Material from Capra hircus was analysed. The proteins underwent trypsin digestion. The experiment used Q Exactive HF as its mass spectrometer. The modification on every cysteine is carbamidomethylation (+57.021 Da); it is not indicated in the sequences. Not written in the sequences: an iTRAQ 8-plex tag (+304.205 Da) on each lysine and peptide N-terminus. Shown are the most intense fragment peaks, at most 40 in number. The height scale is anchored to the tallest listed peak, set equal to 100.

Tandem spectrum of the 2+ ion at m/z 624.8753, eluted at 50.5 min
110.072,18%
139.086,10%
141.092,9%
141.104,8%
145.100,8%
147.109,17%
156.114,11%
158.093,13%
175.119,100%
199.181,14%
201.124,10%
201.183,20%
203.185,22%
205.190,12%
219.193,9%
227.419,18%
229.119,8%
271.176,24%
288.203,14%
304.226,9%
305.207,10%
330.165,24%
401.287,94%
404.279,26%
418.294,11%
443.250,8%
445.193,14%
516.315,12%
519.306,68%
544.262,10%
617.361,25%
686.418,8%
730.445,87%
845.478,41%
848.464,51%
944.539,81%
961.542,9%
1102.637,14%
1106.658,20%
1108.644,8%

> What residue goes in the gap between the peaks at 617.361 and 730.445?
Observed 113.084, residue mass 113.084, matched to leucine or isoleucine (L/I).

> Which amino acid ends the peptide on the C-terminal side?
R, arginine.

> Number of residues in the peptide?
8 residues long.

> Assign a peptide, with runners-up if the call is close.
#1 VDITDLIR (confident)

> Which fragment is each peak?
y1-NH3 at 158.093; y1 at 175.119; internal DI-CO at 201.124; internal DI at 229.119; y2-NH3 at 271.176; y2 at 288.203; internal DIT at 330.165; y3 at 401.287; b1 at 404.279; internal ITDL at 443.250; internal DITD at 445.193; y4 at 516.315; b2 at 519.306; y5 at 617.361; y6 at 730.445; y7 at 845.478; b5 at 848.464; b6 at 961.542

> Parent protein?
TBC1 domain family member 8B (TBC1D8B, A0A452FLM5), residues 740 to 747.

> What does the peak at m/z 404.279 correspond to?
At m/z 404.279 the ion is b1, which denotes the first residue (V), charge 1+.